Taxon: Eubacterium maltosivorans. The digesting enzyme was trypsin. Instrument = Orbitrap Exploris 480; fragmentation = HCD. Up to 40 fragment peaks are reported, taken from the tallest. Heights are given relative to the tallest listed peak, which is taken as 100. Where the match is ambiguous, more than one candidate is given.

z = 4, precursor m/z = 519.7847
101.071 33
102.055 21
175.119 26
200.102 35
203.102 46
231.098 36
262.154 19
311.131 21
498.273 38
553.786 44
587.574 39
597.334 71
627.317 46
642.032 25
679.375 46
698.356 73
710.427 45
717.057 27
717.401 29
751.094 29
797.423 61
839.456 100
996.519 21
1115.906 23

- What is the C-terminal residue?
  Arginine (R).

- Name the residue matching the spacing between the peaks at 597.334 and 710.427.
  Subtraction gives 113.093, which matches the residue mass of leucine or isoleucine (L/I) (113.084).

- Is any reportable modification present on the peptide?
  None.

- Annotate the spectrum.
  {"y1 +R": 175.119, "y4 +SVH": 498.273, "y5 +E": 627.317, "y6 +A": 698.356, "y7 +V": 797.423, "y9 +AQ": 996.519, "b5": 597.334, "b6 +L": 710.427, "b7 +E": 839.456, "y10-H2O(2+)": 553.786, "int. QA": 200.102, "int. ET-CO": 203.102, "int. ET": 231.098, "Q immonium": 101.071, "E immonium": 102.055}

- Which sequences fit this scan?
  IRPETLELQAQVAESVHR [99%]

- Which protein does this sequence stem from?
  Propanediol dehydratase small subunit PduE (pduE, A0A4V1GM22), residues 77 to 94.